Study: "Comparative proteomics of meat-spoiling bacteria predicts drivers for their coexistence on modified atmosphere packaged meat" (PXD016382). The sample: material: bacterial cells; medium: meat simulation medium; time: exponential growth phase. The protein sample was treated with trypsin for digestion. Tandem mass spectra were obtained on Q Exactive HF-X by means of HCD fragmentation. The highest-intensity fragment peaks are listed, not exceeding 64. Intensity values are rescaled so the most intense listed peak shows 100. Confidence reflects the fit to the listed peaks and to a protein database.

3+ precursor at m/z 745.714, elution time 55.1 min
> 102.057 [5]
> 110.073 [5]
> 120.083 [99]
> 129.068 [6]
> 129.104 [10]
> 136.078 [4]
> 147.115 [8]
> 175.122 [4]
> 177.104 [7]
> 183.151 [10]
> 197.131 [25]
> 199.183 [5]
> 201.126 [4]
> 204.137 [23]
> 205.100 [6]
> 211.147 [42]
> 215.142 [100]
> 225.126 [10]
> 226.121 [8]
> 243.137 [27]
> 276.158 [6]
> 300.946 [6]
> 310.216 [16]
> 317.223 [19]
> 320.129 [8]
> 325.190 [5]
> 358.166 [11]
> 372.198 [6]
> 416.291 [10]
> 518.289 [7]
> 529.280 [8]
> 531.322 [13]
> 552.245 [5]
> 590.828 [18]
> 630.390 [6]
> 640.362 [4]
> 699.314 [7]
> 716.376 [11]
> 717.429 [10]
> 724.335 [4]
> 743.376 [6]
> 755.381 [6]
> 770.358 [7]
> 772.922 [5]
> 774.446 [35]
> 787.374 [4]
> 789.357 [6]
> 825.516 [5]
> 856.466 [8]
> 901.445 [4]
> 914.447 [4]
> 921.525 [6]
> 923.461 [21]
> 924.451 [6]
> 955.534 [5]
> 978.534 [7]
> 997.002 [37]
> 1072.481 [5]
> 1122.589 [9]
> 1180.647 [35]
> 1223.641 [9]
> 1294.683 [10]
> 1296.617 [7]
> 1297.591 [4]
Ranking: {"EIFGDELHATGSGFGSVDVLGK": 0.99}
PTMs: none
Formula: C99H151N25O34
Monoisotopic mass: 2234.0855 Da
Assigned peaks:
102.057,a1
110.073,immonium H
120.083,immonium F
129.104,y1-H2O
147.115,y1
177.104,int. FG-CO
204.137,y2
205.100,int. FG
215.142,a2
225.126,b2-H2O
243.137,b2
317.223,y3
320.129,int. FGD
358.166,int. DEL
372.198,b3-H2O
416.291,y4
531.322,y5
630.390,y6
716.376,y15^2+
717.429,y7
772.922,y16^2+
774.446,y8
921.525,y9
923.461,y19^2+
978.534,y10
997.002,y20^2+
1122.589,y12
1223.641,y13
1294.683,y14
1296.617,b13-H2O